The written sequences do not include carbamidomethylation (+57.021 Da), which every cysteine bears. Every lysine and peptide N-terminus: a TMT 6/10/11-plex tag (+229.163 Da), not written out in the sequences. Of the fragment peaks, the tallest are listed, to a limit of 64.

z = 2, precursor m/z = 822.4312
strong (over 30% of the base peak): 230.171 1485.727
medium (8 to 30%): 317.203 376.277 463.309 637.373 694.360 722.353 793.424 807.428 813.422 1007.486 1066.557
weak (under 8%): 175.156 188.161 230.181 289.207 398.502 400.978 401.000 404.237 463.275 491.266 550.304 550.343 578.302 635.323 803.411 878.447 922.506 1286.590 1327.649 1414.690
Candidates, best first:
  SSSSGSVGESSSK	secure, 99%
Modifications: only the fixed ones; Calculated mass: 1642.8416 Da; Precursor error: +3.8 ppm; Explained intensity: 76%; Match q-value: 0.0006; Organism: Homo sapiens; Observed mass: 1642.848 Da
Peaks accounted for: 230.171 whole tag; 813.422 prec-H2O++; 637.373 y4; 722.353 b6; 376.277 y1; 317.203 b1; 463.309 y2; 694.360 a6; 1007.486 b9; 1066.557 y9; 404.237 b2; 578.302 b4; 1327.649 y12; 803.411 b7-H2O; 550.343 y3; 491.266 b3; 289.207 a1; 922.506 y7; 878.447 b8; 635.323 b5; 463.275 a3; 550.304 a4

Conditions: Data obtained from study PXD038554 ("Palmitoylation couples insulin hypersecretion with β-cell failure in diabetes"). organism=Mus musculus. The sample: material: pancreatic islets; extract: acyl-RAC palmitoylated protein enrichment. Protease for the digest: trypsin. The measurements were made on Q Exactive HF.